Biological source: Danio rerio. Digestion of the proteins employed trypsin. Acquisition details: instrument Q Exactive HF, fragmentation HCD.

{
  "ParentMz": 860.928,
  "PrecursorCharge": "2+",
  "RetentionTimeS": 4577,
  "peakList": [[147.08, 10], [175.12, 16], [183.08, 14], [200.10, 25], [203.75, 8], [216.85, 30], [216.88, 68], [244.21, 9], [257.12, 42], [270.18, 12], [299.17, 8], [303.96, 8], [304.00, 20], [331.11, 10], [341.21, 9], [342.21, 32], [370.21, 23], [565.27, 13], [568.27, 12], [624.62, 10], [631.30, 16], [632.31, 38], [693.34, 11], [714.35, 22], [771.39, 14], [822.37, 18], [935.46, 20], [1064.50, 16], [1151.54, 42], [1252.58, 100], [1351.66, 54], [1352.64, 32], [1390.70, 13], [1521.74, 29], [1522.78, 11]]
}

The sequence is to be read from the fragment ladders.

From precursor m/z 860.928 and charge 2+, the neutral mass comes to 1719.841 Da.

Stepping through the y ions from the C-terminus, beginning from water plus a proton (19.018):
y1 175.12: +156.10 = R
y 565.27: +390.15 = a stretch that the mass alone does not identify
y 693.34: +128.07 = Q
y 822.37: +129.03 = E
y 935.46: +113.09 = L/I
y 1064.50: +129.04 = E
y 1151.54: +87.04 = S
y 1252.58: +101.04 = T
y 1351.66: +99.08 = V
End of the y ladder to MH+: 369.19 = a stretch that the mass alone does not identify

b series from the N-terminal end, starting value H+ (1.007):
b2 200.10: +199.09 = possibly A + Q (order not shown)
b3 257.12: +57.02 = G
b4 370.21: +113.09 = L/I

These steps get as far as <199.09>GLVTSELEQ<390.15>R, leaving the gaps open. Mass does not tell L from I, so L stands for either.

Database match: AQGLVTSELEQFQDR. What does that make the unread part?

Gap 199.09 -> AQ (199.096)
Gap 390.15 -> FQD (390.154)
Calculated mass 1719.843 Da; observed 1719.841 Da.

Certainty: 99%
What each peak is: 175.12 (y1), 183.08 (b2-NH3), 200.10 (b2), 257.12 (b3), 270.18 (GLV internal), 342.21 (a4), 370.21 (b4), 565.27 (y4), 693.34 (y5), 822.37 (y6), 935.46 (y7), 1064.50 (y8), 1151.54 (y9), 1252.58 (y10), 1351.66 (y11), 1521.74 (y13)